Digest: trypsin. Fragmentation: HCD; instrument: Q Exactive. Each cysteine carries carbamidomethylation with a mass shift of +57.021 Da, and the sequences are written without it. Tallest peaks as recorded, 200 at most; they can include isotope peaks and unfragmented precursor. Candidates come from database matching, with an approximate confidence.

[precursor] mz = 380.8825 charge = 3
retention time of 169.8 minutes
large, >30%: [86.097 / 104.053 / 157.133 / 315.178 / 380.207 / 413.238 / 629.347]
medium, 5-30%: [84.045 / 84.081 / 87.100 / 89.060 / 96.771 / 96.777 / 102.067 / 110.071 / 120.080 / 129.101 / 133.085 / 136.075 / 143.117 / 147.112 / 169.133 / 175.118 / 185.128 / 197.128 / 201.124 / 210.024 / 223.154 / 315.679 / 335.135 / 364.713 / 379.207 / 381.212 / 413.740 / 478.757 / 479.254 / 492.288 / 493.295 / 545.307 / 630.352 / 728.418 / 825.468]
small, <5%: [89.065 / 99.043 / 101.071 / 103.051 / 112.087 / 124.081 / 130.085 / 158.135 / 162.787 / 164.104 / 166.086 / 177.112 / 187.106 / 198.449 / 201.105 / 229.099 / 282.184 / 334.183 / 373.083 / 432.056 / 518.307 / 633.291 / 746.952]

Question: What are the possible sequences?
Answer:
  ALMPVHLFGR (0.90)
  AIMPVHLFGR (0.10)
Leucine and isoleucine cannot be told apart here.

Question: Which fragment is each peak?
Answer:
| m/z | ion |
|---|---|
| 175.118 | y1 |
| 379.207 | y3 |
| 492.288 | y4 |
| 629.347 | y5 |
| 315.178 | y5^2 |
| 728.418 | y6 |
| 364.713 | y6^2 |
| 825.468 | y7 |
| 413.238 | y7^2 |
| 478.757 | y8^2 |
| 185.128 | b2 |
| 157.133 | a2 |
| 169.133 | PV-28 internal |
| 197.128 | PV internal |
| 201.105 | MP-28 internal |
| 229.099 | MP internal |
| 334.183 | PVH internal |
| 86.097 | immonium L/I |
| 104.053 | immonium M |
| 110.071 | immonium H |
| 112.087 | immonium R-17 |
| 120.080 | immonium F |
| 87.100 | immonium L/I isotope |
| 158.135 | a2 isotope |
| 315.679 | y5^2 isotope |
| 413.740 | y7^2 isotope |
| 479.254 | y8^2 isotope |
| 493.295 | y4 isotope |
| 630.352 | y5 isotope |

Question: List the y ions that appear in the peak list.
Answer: y1, y3, y4, y5, y6, y7 and y8.